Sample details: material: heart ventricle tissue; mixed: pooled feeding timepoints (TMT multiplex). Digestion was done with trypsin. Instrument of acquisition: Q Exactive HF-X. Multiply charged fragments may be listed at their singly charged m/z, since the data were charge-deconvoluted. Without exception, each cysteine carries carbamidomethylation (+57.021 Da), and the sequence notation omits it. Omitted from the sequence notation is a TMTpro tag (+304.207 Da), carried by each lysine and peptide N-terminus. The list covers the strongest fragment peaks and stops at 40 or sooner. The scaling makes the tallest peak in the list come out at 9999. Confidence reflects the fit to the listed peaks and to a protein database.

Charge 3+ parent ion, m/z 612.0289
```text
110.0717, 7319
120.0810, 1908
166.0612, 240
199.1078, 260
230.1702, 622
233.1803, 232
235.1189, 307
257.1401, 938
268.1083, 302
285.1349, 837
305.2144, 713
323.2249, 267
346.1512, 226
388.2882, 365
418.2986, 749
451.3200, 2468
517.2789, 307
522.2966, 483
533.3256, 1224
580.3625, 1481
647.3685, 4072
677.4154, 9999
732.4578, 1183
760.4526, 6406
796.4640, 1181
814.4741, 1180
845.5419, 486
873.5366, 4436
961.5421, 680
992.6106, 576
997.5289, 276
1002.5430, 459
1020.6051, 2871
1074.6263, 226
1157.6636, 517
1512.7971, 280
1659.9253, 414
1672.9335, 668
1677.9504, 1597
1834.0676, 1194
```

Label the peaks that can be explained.
y1+ 451.3200; y2+ 580.3625; y3+ 677.4154; y4+ 814.4741; y5+ 961.5421; y6+ 1074.6263; b1+ 418.2986; b2+ 533.3256; b3+ 647.3685; b4+ 760.4526; b5+ 873.5366; b6+ 1020.6051; b7+ 1157.6636; y4-H2O+ 796.4640; a4+ 732.4578; a5+ 845.5419; a6+ 992.6106; parent+ 1834.0676; internal HP 235.1189; internal FH-CO 257.1401; internal FH 285.1349; H immonium 110.0717; F immonium 120.0810; cleaved tag 305.2144

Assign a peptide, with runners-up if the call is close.
- LDNLIFHPEK	99%